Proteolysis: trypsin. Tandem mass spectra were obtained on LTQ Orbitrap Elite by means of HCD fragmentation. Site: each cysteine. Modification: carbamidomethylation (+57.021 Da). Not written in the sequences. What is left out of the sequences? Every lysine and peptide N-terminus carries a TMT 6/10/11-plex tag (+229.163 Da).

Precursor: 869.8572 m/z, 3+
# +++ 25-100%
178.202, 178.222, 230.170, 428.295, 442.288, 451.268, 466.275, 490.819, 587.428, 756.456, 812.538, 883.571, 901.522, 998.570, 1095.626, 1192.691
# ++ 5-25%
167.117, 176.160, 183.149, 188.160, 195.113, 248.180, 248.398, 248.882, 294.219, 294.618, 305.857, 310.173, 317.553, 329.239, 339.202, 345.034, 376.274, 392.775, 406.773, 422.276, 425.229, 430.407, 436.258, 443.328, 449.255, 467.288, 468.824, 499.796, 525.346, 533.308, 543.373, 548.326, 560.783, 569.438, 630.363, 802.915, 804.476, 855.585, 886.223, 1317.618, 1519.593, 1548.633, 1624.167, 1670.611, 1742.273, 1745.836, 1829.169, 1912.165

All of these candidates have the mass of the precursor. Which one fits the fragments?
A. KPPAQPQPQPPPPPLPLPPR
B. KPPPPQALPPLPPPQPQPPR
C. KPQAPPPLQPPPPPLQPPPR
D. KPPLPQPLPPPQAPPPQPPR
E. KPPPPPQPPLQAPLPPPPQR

C

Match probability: 99%
Identified fragments:
- y4+, 466.275
- y7+, 804.476
- y8+, 901.522
- y8++, 451.268
- y9+, 998.570
- y9++, 499.796
- y10+, 1095.626
- y10++, 548.326
- y11+, 1192.691
- b1+, 587.428
- b1++, 294.219
- b3+, 812.538
- b3++, 406.773
- b4+, 883.571
- b4++, 442.288
- b5++, 490.819
- y4-NH3+, 449.255
- a4+, 855.585
- internal PLQ, 339.202
- internal PPLQ, 436.258
- internal PPPLQ, 533.308
- internal PPPLQP, 630.363
- whole tag, 230.170